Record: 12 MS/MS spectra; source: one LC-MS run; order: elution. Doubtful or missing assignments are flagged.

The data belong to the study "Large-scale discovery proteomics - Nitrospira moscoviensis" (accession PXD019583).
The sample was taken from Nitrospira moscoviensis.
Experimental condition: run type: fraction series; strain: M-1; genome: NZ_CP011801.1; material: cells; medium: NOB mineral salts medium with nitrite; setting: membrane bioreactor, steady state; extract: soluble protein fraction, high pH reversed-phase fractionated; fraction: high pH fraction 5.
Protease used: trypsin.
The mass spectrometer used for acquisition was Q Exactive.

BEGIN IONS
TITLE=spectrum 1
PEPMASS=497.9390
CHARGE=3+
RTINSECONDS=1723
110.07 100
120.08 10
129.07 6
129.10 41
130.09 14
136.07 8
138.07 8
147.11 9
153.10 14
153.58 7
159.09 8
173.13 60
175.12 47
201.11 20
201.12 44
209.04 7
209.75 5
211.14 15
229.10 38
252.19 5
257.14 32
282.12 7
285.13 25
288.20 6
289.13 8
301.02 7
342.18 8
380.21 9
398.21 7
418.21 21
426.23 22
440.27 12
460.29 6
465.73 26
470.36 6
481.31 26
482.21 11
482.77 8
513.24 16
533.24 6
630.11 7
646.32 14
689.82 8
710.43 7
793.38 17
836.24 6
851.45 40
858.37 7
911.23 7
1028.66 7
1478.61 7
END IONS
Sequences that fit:
* TVVPMLPAQDHKR	very strong
Peak labels: {"Imm-H": 110.07, "a2": 173.13, "y1": 175.12, "b2": 201.12, "y5++": 342.18, "y10+++": 398.21, "y7++": 426.23, "y3": 440.27, "y8++": 482.77, "y7": 851.45}

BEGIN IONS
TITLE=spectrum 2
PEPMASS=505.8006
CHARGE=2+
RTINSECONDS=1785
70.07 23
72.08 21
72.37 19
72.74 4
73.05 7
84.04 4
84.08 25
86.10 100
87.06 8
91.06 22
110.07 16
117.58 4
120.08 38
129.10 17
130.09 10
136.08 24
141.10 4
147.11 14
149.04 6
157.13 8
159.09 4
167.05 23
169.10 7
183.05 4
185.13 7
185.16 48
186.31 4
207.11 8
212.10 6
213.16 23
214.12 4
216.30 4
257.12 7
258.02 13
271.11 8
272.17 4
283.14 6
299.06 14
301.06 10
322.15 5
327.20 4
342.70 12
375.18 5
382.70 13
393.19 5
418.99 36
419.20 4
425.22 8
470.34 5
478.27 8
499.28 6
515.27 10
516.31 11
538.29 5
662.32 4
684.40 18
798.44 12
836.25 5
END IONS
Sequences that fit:
* IVNPAGGAALK	strong
Peak labels: {"Imm-P": 70.07, "Imm-V": 72.08, "Imm-K-NH3": 84.08, "Imm-L/I": 86.10, "Imm-N": 87.06, "y1-H2O": 129.10, "y1-NH3": 130.09, "int(PA-CO)": 141.10, "y1": 147.11, "int(AL-CO)": 157.13, "int(PA)": 169.10, "int(AL)": 185.13, "a2": 185.16, "int(NP)": 212.10, "b2": 213.16, "int(VN)": 214.12, "int(AGGA)": 257.12, "int(NPA)": 283.14, "b3": 327.20, "y8++": 342.70, "y6-NH3": 499.28, "y6": 516.31, "y8": 684.40, "y9": 798.44}

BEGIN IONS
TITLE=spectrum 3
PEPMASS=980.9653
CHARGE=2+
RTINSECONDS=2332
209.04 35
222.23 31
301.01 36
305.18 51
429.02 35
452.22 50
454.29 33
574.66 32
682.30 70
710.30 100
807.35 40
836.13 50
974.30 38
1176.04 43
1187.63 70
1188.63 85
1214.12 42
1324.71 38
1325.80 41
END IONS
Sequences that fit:
* AMGGQQHPVLGNYGVM(+15.99)SAK	weak
Peak labels: {"y3": 305.18, "y4": 452.22, "b7": 710.30, "b8": 807.35, "y13-CH4SO": 1324.71}

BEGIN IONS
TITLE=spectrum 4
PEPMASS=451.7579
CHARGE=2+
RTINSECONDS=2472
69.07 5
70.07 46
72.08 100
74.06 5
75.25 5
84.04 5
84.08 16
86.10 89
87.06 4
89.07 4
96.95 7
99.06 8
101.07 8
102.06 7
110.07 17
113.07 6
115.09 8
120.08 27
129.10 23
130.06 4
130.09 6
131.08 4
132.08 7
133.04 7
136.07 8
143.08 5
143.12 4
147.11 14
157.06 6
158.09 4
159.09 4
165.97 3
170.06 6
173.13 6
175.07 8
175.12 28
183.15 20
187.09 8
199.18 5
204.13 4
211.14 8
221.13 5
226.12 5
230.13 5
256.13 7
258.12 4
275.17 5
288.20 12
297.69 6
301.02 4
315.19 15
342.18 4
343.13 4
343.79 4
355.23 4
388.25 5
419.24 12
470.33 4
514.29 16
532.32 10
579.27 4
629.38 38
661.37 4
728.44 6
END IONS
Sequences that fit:
* SSVPIMLR	very strong
Peak labels: {"Imm-P": 70.07, "Imm-V": 72.08, "Imm-L/I": 86.10, "b2-H2O": 157.06, "y1-NH3": 158.09, "b2": 175.07, "y1": 175.12, "int(PI-CO)": 183.15, "int(PI)": 211.14, "b3-H2O": 256.13, "y2": 288.20, "y5++": 315.19, "int(PIM)": 342.18, "y3": 419.24, "y4": 532.32, "y5": 629.38, "y6": 728.44}

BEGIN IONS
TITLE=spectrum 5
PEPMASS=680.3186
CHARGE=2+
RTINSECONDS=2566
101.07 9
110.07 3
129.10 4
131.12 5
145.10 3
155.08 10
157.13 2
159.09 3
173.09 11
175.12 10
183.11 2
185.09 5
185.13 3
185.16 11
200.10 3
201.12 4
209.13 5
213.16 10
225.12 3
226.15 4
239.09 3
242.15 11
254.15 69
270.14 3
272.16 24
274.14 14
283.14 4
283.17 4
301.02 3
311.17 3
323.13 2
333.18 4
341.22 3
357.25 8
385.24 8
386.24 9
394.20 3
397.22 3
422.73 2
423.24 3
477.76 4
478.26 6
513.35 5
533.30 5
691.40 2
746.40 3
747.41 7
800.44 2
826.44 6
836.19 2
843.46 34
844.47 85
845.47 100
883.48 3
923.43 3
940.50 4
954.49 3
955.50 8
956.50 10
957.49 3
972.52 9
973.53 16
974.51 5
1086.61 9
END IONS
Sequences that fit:
* LHAM(+15.99)QFQDVPSA	weak
Peak labels: {"Imm-Q": 101.07, "Imm-H": 110.07, "y3": 274.14}

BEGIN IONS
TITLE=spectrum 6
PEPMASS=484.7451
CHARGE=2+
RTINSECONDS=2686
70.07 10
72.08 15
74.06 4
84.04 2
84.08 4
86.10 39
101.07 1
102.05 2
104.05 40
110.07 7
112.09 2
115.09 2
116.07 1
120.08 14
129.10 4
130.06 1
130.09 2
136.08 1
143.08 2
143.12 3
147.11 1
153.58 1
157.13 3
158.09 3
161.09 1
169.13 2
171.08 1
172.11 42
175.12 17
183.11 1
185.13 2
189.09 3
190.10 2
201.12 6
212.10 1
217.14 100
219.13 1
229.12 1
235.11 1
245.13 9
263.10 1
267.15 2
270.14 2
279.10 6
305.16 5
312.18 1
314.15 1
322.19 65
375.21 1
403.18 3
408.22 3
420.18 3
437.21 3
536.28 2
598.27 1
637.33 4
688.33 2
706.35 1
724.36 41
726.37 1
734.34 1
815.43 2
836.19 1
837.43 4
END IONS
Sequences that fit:
* MISTVDFR	very strong
Peak labels: {"Imm-V": 72.08, "Imm-T": 74.06, "Imm-L/I": 86.10, "Imm-M": 104.05, "Imm-R-NH3": 112.09, "Imm-F": 120.08, "y1-NH3": 158.09, "int(ST-CO)": 161.09, "int(ST-H2O)": 171.08, "y1": 175.12, "int(IS-H2O)": 183.11, "int(ST)": 189.09, "int(IS)": 201.12, "a2": 217.14, "int(DF-CO)": 235.11, "b2": 245.13, "int(DF)": 263.10, "y2-NH3": 305.16, "b3-H2O": 314.15, "y2": 322.19, "int(STVD)": 403.18, "y3-NH3": 420.18, "y3": 437.21, "y4": 536.28, "y5": 637.33, "y6-H2O": 706.35, "y6": 724.36, "y7": 837.43}

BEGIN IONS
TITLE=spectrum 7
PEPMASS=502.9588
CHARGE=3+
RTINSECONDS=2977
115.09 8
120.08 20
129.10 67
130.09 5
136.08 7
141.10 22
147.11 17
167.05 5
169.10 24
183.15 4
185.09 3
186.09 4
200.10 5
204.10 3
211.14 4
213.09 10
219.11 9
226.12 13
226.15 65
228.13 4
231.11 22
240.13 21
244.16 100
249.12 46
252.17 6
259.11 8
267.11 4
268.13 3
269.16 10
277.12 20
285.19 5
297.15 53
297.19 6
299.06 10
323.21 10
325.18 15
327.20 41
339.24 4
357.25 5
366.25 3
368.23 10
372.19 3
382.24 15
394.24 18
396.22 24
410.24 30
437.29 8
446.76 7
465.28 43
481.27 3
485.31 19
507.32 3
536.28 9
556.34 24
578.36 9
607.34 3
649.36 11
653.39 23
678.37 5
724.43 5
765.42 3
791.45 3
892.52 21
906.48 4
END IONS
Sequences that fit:
* EFLPKPAAPAGAIPK	very strong
Peak labels: {"Imm-F": 120.08, "y1-H2O": 129.10, "y1-NH3": 130.09, "y1": 147.11, "int(AGA)": 200.10, "int(PAG)": 226.12, "y2-H2O": 226.15, "int(PAA)": 240.13, "y2": 244.16, "a2": 249.12, "b2-H2O": 259.11, "b2": 277.12, "int(APAG)": 297.15, "int(KPA)": 297.19, "int(PKP)": 323.21, "y7++": 327.20, "y3-H2O": 339.24, "y3": 357.25, "int(KPAA)": 368.23, "b3-H2O": 372.19, "int(PKPA)": 394.24, "int(PAGAI)": 410.24, "y10++": 446.76, "int(PKPAA)": 465.28, "y5": 485.31, "y6": 556.34, "y7": 653.39, "y8": 724.43, "b7-H2O": 765.42, "y10": 892.52}

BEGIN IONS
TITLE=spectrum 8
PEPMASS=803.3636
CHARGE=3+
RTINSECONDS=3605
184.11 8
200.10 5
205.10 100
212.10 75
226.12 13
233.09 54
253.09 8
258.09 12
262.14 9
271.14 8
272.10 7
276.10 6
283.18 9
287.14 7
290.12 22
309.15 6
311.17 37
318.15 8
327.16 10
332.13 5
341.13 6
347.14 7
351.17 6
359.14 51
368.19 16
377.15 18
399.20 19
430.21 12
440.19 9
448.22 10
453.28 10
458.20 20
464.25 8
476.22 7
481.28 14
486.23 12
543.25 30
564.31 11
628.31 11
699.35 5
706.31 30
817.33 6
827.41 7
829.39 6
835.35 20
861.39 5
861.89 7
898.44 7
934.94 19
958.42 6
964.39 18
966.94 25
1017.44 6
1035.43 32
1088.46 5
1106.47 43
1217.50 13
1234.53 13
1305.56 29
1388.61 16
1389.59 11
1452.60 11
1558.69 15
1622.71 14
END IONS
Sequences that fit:
* TMGSVPNVGLM(+15.99)AQAAEEYGSHDK	very strong
Peak labels: {"int(PN-CO)": 184.11, "y3++": 200.10, "a2": 205.10, "int(PN)": 212.10, "b2": 233.09, "int(HD)": 253.09, "int(MGS-H2O)": 258.09, "y2": 262.14, "int(NVG)": 271.14, "b3-H2O": 272.10, "int(MGS)": 276.10, "b3": 290.12, "int(VPN)": 311.17, "int(GLM(+15.99))": 318.15, "int(M(+15.99)AQ)": 347.14, "b4-H2O": 359.14, "int(PNVG)": 368.19, "b4": 377.15, "y3": 399.20, "a5": 448.22, "b5-H2O": 458.20, "b5": 476.22, "int(PNVGL)": 481.28, "y4": 486.23, "y5": 543.25, "int(PNVGLM(+15.99))": 628.31, "y6": 706.31, "y16-CH4SO++": 829.39, "y7": 835.35, "y16++": 861.39, "y16++ 13C": 861.89, "y18-CH4SO++": 934.94, "y18-NH3++": 958.42, "y8": 964.39, "y18++": 966.94, "y9": 1035.43, "y10-H2O": 1088.46, "y10": 1106.47, "y11-NH3": 1217.50, "y11": 1234.53, "y12": 1305.56, "y13-CH4SO": 1388.61, "y13": 1452.60, "y15": 1622.71}

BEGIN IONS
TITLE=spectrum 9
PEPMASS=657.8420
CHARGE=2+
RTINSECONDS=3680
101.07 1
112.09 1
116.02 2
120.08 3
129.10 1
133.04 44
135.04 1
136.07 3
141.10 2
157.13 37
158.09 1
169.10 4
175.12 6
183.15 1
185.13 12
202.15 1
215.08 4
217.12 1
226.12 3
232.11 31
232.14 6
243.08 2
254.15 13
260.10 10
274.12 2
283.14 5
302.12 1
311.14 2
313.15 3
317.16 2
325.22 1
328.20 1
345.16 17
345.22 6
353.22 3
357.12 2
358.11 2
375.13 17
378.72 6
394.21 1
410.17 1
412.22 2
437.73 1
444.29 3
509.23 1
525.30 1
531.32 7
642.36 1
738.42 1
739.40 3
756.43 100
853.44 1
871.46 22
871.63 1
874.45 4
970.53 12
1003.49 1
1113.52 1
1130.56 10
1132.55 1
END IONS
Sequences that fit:
* AIC(+57.02)VDPQSVLGR	very strong
Peak labels: {"Imm-Q": 101.07, "Imm-R-NH3": 112.09, "Imm-C(cam)": 133.04, "a2": 157.13, "y1-NH3": 158.09, "y1": 175.12, "b2": 185.13, "int(PQ)": 226.12, "int(C(+57.02)V-CO)": 232.11, "y2": 232.14, "int(C(+57.02)V)": 260.10, "int(IC(+57.02))": 274.12, "int(PQS)": 313.15, "a3": 317.16, "y3-NH3": 328.20, "b3": 345.16, "y3": 345.22, "int(C(+57.02)VD)": 375.13, "y7++": 378.72, "int(PQSV)": 412.22, "y4": 444.29, "int(PQSVL)": 525.30, "y5": 531.32, "y6-NH3": 642.36, "y7-H2O": 738.42, "y7-NH3": 739.40, "y7": 756.43, "y8-H2O": 853.44, "y8": 871.46, "y9": 970.53, "y10-NH3": 1113.52, "y10": 1130.56}

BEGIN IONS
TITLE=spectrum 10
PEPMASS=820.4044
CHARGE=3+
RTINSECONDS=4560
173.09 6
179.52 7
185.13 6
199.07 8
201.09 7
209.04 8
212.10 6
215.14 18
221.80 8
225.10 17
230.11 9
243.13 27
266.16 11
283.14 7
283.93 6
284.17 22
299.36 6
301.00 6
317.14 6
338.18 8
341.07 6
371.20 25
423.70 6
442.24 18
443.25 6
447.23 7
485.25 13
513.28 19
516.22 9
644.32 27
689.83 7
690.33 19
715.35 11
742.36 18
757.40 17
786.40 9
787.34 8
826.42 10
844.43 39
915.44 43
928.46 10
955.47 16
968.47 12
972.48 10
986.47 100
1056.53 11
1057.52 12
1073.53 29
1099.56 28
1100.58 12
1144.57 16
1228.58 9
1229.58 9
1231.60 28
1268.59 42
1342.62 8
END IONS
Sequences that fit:
* KALEGTDAEAIESATQSLMAASHK	very strong
Peak labels: {"int(AT)": 173.09, "int(AL)": 185.13, "int(AE)": 201.09, "int(TQ-H2O)": 212.10, "int(SH)": 225.10, "int(TQ)": 230.11, "y2-H2O": 266.16, "y2": 284.17, "int(TQS)": 317.14, "y3": 371.20, "y4": 442.24, "y5": 513.28, "y6": 644.32, "b7": 715.35, "y7": 757.40, "b8": 786.40, "y8-H2O": 826.42, "y8": 844.43, "b9": 915.44, "y9-NH3": 955.47, "b10-H2O": 968.47, "y9": 972.48, "b10": 986.47, "y10": 1073.53, "b11": 1099.56, "y11": 1144.57, "y12": 1231.60, "y13-H2O": 1342.62}
Likely interfering peptide: IEQPDQSVAWFYR [z=2] - b2 243.13, y2 338.18, y3 485.25, y5 742.36, y7 928.46, y10 1268.59

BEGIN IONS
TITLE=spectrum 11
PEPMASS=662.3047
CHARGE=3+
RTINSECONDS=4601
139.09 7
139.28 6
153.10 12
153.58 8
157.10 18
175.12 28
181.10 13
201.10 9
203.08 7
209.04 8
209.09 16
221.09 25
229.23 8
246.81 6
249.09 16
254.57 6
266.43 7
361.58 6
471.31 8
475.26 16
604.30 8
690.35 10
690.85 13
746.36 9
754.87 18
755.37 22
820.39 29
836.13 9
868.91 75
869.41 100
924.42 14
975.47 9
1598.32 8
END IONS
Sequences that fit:
* M(+15.99)TPMETFRELENVSER	strong
Peak labels: {"y1": 175.12, "a2": 221.09, "b2": 249.09, "y5": 604.30, "y11++": 690.35, "y11++ 13C": 690.85, "y12-NH3++": 746.36, "y12++": 754.87, "y12++ 13C": 755.37, "y13++": 820.39, "y14++": 868.91, "y14++ 13C": 869.41, "y8": 975.47}

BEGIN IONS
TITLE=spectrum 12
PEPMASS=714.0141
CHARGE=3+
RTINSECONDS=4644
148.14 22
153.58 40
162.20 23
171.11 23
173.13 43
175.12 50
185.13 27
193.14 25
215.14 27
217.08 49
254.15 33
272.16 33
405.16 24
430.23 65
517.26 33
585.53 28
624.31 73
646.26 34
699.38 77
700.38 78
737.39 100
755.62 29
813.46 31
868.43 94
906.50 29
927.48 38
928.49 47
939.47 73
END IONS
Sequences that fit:
* SETEQAISLGNAAMLNTAYR	strong
Peak labels: {"y1": 175.12, "b2": 217.08, "y5": 624.31, "b6": 646.26, "y6": 737.39, "y7": 868.43, "y8": 939.47}